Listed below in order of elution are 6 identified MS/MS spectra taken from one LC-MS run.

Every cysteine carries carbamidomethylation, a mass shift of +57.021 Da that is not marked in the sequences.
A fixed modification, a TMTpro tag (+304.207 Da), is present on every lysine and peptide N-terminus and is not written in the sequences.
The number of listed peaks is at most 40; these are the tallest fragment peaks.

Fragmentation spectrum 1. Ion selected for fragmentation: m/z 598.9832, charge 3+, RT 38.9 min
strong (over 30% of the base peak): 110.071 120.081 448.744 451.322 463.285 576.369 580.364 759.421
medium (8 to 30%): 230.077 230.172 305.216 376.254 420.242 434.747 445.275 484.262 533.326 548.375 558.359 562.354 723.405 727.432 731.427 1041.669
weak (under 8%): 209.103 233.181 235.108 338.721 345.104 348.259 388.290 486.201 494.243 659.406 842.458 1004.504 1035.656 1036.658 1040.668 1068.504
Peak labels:
y1+ 451.322
y2+ 580.364
y3+ 727.432
y4+ 842.458
b1+ 376.254
b2+ 463.285
b3+ 576.369
b4+ 723.405
y2-H2O+ 562.354
b2-H2O+ 445.275
b3-H2O+ 558.359
b4-CH4SO+ 659.406
a1+ 348.259
a3+ 548.375
ND internal 230.077
NDD internal 345.104
immonium F 120.081
whole tag 305.216
Leading candidate: ASLM[+15.9949]NDDFEK selected as M+1
Est. probability: 98%
Other contenders: nothing close
PTMs: oxidation on M4 | Precursor neutral mass: 1793.928 Da (M+1 peak)

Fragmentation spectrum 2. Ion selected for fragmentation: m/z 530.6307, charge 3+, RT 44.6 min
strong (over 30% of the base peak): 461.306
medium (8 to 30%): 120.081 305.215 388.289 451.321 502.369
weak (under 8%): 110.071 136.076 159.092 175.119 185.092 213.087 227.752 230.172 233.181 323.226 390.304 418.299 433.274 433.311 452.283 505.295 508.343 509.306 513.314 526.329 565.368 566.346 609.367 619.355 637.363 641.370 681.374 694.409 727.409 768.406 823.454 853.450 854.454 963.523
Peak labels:
y1+ 175.119
y5+ 513.314
y6+ 641.370
y8+ 853.450
b1+ 452.283
b2+ 509.306
b3+ 637.363
b3-H2O+ 619.355
a3+ 609.367
immonium F 120.081
whole tag 305.215
y8+ isotope 854.454
Leading candidate: FGQVPDQPAGLR selected as M+1
Est. probability: 85%
Other contenders: nothing close
PTMs: only the fixed ones | Precursor neutral mass: 1588.870 Da (M+1 peak)

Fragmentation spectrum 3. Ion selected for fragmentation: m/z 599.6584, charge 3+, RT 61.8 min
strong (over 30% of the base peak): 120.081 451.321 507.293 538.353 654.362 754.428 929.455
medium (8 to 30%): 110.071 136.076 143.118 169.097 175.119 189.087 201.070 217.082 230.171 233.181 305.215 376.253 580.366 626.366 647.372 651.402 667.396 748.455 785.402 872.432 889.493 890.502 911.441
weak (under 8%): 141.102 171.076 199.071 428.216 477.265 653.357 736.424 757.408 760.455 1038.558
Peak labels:
y1+ 451.321
y2+ 538.353
y3+ 667.396
y4+ 754.428
b1+ 376.253
b2+ 507.293
b3+ 654.362
b4+ 785.402
b5+ 872.432
b6+ 929.455
y4-H2O+ 736.424
b6-H2O+ 911.441
a3+ 626.366
a4+ 757.408
SE-CO internal 189.087
SE-H2O internal 199.071
SE internal 217.082
immonium F 120.081
whole tag 305.215
Leading candidate: AMFMSGLSESK selected as M+1
Est. probability: 99%
Other contenders: nothing close
PTMs: only the fixed ones | Precursor neutral mass: 1795.953 Da (M+1 peak)

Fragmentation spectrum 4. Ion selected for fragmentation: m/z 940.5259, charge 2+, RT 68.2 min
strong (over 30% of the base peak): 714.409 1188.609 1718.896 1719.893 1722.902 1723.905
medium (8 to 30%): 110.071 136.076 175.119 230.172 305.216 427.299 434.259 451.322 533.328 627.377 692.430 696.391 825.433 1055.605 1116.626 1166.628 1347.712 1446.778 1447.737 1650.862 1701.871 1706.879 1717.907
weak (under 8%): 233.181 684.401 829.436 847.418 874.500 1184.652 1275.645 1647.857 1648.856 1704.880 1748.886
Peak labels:
y1+ 451.322
y4+ 692.430
y5+ 829.436
y7+ 1055.605
y8+ 1184.652
y9+ 1347.712
y10+ 1446.778
b1+ 434.259
b2+ 533.328
b3+ 696.391
b4+ 825.433
b7+ 1188.609
b8+ 1275.645
immonium Y 136.076
whole tag 305.216
Leading candidate: EVYELLDSPGK, carrying a sodium ion in place of a proton (+21.982 Da) at an undetermined site
Est. probability: 90%
Other contenders: nothing close
Precursor neutral mass: 1879.037 Da

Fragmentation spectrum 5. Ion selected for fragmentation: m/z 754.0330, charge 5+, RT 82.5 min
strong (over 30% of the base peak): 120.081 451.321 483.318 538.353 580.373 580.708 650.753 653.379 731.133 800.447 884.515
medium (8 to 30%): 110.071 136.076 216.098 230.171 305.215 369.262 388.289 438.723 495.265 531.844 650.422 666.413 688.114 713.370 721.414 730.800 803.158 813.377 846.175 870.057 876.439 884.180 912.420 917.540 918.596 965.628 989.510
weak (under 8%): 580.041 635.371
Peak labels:
y1+ 451.321
y2+ 538.353
y3+ 653.379
y4+ 800.447
b1++ 369.262
b3+ 965.628
b3++ 483.318
b4++ 531.844
b5++ 580.373
b7++ 870.057
b9+++ 650.422
b10+++ 688.114
b11+++ 730.800
b15+++ 884.180
y3-H2O+ 635.371
QS internal 216.098
immonium F 120.081
whole tag 305.215
b9+++ isotope 650.753
b11+++ isotope 731.133
b15+++ isotope 884.515
Leading candidate: KVEPPFKPLLQSEEDVSQFDSK selected as M+2
Est. probability: 95%
Other contenders: nothing close
PTMs: only the fixed ones | Precursor neutral mass: 3765.129 Da (M+2 peak)

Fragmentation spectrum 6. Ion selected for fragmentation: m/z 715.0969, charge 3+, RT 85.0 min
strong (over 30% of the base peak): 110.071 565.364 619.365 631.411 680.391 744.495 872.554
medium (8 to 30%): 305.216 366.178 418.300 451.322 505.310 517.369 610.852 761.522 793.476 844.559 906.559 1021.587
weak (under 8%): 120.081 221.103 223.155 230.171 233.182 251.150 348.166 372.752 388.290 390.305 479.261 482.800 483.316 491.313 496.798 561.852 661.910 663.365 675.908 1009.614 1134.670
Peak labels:
y1+ 451.322
y2+ 565.364
y3+ 680.391
y4+ 793.476
y5+ 906.559
y6+ 1021.587
y7+ 1134.670
b1+ 418.300
b2+ 517.369
b3+ 631.411
b4+ 744.495
b5+ 872.554
b6+ 1009.614
b6++ 505.310
b7++ 561.852
b8++ 619.365
b9++ 675.908
y3-NH3+ 663.365
b6-NH3++ 496.798
b8-NH3++ 610.852
a1+ 390.305
a5+ 844.559
HL-CO internal 223.155
HL internal 251.150
HLD internal 366.178
HLDL internal 479.261
immonium H 110.071
whole tag 305.216
Leading candidate: LVNLQHLDLLN[+0.9840]NK
Est. probability: 99%
Other contenders: nothing close
PTMs: deamidation on N11 | Precursor neutral mass: 2142.269 Da

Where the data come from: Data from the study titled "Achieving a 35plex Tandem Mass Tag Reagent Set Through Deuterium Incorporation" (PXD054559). Sample: Homo sapiens. Conditions of this sample: material: cells. Digested with trypsin. Spectra were acquired by HCD fragmentation.